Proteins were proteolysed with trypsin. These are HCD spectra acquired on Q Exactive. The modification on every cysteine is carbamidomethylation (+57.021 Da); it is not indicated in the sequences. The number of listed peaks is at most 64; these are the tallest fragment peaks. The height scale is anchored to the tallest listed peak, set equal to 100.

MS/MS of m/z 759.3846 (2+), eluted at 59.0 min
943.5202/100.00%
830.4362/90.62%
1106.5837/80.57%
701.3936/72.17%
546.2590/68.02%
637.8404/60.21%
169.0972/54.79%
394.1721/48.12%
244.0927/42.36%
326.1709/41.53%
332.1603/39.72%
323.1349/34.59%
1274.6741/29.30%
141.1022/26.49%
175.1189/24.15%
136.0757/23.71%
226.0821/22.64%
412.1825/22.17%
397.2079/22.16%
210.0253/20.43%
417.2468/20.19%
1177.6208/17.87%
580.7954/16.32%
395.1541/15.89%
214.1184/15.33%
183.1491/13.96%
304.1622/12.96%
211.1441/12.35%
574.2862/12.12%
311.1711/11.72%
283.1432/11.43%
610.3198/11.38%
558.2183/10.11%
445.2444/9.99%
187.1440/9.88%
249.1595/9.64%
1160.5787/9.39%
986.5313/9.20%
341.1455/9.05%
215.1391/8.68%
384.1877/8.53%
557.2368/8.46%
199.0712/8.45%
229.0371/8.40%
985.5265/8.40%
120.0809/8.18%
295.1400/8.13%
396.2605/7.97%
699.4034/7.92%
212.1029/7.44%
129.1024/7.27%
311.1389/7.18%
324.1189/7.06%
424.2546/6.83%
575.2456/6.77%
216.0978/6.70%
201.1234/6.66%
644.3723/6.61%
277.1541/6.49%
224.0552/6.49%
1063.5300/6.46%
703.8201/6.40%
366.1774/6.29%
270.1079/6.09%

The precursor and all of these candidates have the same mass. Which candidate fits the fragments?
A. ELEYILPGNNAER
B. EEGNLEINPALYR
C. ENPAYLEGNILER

C: ENPAYLEGNILER. Ion types: b and y; matched: 2 for A, 1 for B and 15 for C.

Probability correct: 99%
Annotation: 136.0757 is immonium Y, 141.1022 is int PA-CO, 169.0972 is int PA, 175.1189 is y1, 212.1029 is int NP, 216.0978 is a2, 226.0821 is b2-H2O, 244.0927 is b2, 249.1595 is int YL-CO, 277.1541 is int YL, 304.1622 is y2, 323.1349 is b3-H2O, 324.1189 is b3-NH3, 332.1603 is int PAY, 341.1455 is b3, 384.1877 is a4, 394.1721 is b4-H2O, 395.1541 is b4-NH3, 412.1825 is b4, 417.2468 is y3, 445.2444 is int PAYL, 557.2368 is b5-H2O, 558.2183 is b5-NH3, 574.2862 is int PAYLE, 575.2456 is b5, 580.7954 is y10-NH3(2+), 637.8404 is y11(2+), 644.3723 is y5, 701.3936 is y6, 830.4362 is y7, 943.5202 is y8, 1106.5837 is y9, 1177.6208 is y10, 1274.6741 is y11